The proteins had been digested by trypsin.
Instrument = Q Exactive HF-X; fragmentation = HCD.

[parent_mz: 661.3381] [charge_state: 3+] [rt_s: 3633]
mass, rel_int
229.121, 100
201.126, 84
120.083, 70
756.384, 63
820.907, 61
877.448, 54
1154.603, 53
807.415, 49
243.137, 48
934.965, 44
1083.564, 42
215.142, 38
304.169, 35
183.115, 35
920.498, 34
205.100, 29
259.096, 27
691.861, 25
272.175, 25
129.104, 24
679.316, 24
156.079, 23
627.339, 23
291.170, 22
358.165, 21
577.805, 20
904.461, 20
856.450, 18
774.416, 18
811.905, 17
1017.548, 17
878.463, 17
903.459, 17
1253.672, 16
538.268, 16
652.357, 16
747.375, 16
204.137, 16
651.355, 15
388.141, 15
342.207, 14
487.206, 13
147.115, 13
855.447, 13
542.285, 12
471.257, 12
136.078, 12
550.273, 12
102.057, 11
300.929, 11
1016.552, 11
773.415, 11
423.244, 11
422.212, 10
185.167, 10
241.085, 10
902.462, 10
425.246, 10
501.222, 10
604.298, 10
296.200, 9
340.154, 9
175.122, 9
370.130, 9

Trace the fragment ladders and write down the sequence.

The precursor at m/z 661.3381, charge 3+, has a neutral mass of 1980.992 Da.

Take water plus a proton (19.018) as the start and read the y series from the C-terminus:
y1 147.115: +128.097 = K
y2 204.137: +57.022 = G
y3 291.170: +87.033 = S
y4 422.212: +131.042 = M
y5 550.273: +128.061 = Q
y6 679.316: +129.043 = E
y7 807.415: +128.099 = K
y8 920.498: +113.083 = L/I
y9 1083.564: +163.066 = Y
y10 1154.603: +71.039 = A
y11 1253.672: +99.069 = V
Spacing between the final y ion and MH+: 728.33 = a stretch of undetermined residues

Reading from the N-terminal end, the b series starts at a proton (1.007):
b2 229.121: +228.114 = maybe D + L/I, or E + V; order not shown
b3 342.207: +113.086 = L/I

b 342.207 plus y 1253.672 differs from the neutral mass plus two protons by 387.13 = a stretch of undetermined residues

Together the steps give [228.114 Da]L[387.13 Da]VAYLKEQMSGK, with each open stretch written as its mass. L = Leu or Ile.

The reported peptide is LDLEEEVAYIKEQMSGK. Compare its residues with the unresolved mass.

LD accounts for the 228.114 gap (calc. 228.111).
EEE accounts for the 387.13 gap (calc. 387.128).
Whole peptide: calculated 1980.971 Da, measured 1980.992.

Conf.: 0.99
Marked peaks: 147.115 is y1, 204.137 is y2, 291.170 is y3, 422.212 is y4, 550.273 is y5, 679.316 is y6, 807.415 is y7, 920.498 is y8, 1083.564 is y9, 542.285 is y9(2+), 1154.603 is y10, 577.805 is y10(2+), 1253.672 is y11, 627.339 is y11(2+), 691.861 is y12(2+), 756.384 is y13(2+), 820.907 is y14(2+), 877.448 is y15(2+), 934.965 is y16(2+), 229.121 is b2, 342.207 is b3, 652.357 is b11(2+), 129.104 is y1-H2O, 747.375 is y13-H2O(2+), 811.905 is y14-H2O(2+), 201.126 is a2, 215.142 is int(LE-CO), 241.085 is int(EE-H2O), 243.137 is int(LE), 259.096 is int(EE), 340.154 is int(DLE-H2O), 358.165 is int(DLE), 370.130 is int(EEE-H2O), 388.141 is int(EEE), 487.206 is int(DLEE), 501.222 is int(LEEE), 102.057 is imm(E), 136.078 is imm(Y)